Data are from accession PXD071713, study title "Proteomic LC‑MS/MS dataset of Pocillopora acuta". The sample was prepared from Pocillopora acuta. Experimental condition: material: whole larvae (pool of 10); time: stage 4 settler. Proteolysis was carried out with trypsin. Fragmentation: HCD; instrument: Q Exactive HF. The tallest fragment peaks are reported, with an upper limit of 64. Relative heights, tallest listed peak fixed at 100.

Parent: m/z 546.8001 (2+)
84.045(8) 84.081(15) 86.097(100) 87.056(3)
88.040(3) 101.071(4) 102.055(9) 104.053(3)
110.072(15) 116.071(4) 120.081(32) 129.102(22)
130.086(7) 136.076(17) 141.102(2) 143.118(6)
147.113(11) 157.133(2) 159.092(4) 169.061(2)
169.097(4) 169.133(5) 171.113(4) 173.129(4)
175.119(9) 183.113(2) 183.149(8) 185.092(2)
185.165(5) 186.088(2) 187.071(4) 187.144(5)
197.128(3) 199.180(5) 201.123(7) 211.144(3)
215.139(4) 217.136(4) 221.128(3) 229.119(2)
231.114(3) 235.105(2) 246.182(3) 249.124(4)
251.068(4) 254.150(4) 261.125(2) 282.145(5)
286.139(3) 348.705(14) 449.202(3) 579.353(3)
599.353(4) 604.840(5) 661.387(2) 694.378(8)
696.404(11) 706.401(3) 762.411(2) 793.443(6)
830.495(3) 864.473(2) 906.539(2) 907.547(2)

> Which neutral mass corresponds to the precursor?
1091.586 Da, the result of (m/z minus 1.00728) times 2.

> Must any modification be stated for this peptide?
The answer is no.

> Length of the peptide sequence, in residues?
A total of 10 residues.

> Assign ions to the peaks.
ion	m/z
y(1)	147.113
y(2)	246.182
y(5)	579.353
y(6)	694.378
y(7)	793.443
y(8)	906.539
b(2)	187.071
y(1)-H2O	129.102
y(1)-NH3	130.086
b(2)-H2O	169.061
b(3)-H2O	282.145
a(1)	102.055
internal GI-CO	143.118
internal GI	171.113
internal VDSF	449.202
imm. E-H2O	84.045
imm. K-NH3	84.081
imm. L/I	86.097
imm. D	88.040
imm. F	120.081
y(8) iso1	907.547

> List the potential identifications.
{"EGIVDSFVVK": "99%"}

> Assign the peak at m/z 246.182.
The peak at m/z 246.182 belongs to y(2), i.e. the last 2 residues (VK), charge 1+.